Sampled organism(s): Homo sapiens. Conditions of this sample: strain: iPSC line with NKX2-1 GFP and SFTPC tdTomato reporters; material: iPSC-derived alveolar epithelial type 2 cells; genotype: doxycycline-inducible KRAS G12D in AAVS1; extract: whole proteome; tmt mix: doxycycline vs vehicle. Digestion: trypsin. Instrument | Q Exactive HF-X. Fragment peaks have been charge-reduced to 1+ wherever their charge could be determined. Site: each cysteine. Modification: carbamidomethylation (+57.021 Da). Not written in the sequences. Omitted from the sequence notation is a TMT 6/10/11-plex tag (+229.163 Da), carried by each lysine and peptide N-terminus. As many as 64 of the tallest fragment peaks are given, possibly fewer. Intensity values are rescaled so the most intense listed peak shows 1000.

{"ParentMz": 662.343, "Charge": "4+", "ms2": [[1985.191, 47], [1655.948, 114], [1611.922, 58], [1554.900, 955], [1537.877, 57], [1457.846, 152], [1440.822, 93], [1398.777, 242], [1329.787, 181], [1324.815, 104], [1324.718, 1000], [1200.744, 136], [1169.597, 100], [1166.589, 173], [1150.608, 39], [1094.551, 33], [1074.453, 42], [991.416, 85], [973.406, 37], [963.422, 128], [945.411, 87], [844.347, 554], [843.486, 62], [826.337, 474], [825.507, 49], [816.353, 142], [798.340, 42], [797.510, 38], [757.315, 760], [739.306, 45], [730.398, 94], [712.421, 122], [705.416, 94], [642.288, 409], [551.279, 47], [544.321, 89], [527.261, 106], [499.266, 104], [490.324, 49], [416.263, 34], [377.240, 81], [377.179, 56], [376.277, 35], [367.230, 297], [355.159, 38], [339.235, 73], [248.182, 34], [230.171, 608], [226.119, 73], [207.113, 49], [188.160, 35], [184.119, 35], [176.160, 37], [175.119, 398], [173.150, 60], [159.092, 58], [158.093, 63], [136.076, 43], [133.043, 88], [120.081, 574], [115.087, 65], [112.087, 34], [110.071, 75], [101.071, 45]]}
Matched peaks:
  175.119 y1 +R
  416.263 y3 +QL
  544.321 y4 +Q
  730.398 y5 +W
  843.486 y6 +L
  1200.744 y7 +K
  1329.787 y8 +E
  1457.846 y9 +Q
  1554.900 y10 +P
  1655.948 y11 +T
  367.230 b1 +H
  184.119 b1 2+
  527.261 b2 +C
  642.288 b3 +D
  757.315 b4 +D
  844.347 b5 +S
  991.416 b6 +F
  158.093 y1-NH3
  1440.822 y9-NH3
  1537.877 y10-NH3
  739.306 b4-H2O
  826.337 b5-H2O
  973.406 b6-H2O
  1074.453 b7-H2O
  339.235 a1
  499.266 a2
  816.353 a5
  963.422 a6
  226.119 int(PQ)
  355.159 int(PQE)
  712.421 int(PQEK)
  825.507 int(PQEKL)
  101.071 imm(Q)
  110.071 imm(H)
  112.087 imm(R-NH3)
  120.081 imm(F)
  133.043 imm(C(cam))
  159.092 imm(W)
  230.171 intact tag
Candidate: HCDDSFTPQEKLWQQLR (very strong)
Molecular formula: C111[13C]8H182N30[15N]2O34S | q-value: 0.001 | Protein's organism: Homo sapiens | Precursor neutral mass: 2645.343 Da | Order not fixed by the main ion series: Q15-L16